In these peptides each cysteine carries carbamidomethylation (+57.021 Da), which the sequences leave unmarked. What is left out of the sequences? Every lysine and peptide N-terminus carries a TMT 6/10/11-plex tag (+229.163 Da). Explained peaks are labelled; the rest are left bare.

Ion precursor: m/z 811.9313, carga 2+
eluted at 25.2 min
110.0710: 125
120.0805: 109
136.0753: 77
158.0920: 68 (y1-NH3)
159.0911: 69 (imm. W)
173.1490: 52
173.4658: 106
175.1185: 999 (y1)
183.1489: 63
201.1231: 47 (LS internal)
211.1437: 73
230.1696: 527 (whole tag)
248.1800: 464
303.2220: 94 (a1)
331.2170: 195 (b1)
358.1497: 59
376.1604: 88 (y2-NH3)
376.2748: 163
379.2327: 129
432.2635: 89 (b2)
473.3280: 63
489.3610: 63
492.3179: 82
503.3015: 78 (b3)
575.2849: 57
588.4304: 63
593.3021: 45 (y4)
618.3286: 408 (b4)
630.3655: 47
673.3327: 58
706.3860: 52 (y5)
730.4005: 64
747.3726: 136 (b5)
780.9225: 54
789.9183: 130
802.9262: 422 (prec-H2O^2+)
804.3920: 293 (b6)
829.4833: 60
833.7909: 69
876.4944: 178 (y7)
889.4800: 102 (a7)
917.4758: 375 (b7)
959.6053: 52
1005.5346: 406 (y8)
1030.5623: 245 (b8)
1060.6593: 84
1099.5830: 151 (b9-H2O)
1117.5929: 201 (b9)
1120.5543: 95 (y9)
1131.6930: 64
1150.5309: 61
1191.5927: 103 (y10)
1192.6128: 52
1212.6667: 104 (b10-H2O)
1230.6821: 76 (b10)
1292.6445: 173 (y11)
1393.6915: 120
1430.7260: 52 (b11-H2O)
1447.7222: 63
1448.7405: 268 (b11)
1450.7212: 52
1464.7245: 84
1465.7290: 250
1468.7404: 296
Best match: TTADEGLLSLW[Dioxidation]R [0.90]
Mods: dioxidation on W11; Formula: C68[13C]4H116N17[15N]O24; Matched intensity: 64%; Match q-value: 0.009; From protein: ADP/ATP translocase (CTHT_0015330, G0S1Y8); Residues: 69-80; Species: Chaetomium thermophilum; Precursor neutral mass: 1621.848 Da

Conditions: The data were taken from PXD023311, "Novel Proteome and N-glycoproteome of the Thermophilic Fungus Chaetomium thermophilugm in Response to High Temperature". Material from Thermochaetoides thermophila was analysed. Sample conditions: strain: CGMCC 3.17990; material: mycelium; medium: CCM medium; time: 3 days growth; temperature: 30, 50 and 55 °C mixed in one TMT set; fraction: 18. The protease here was trypsin. Instrument = Q Exactive Plus; fragmentation = HCD.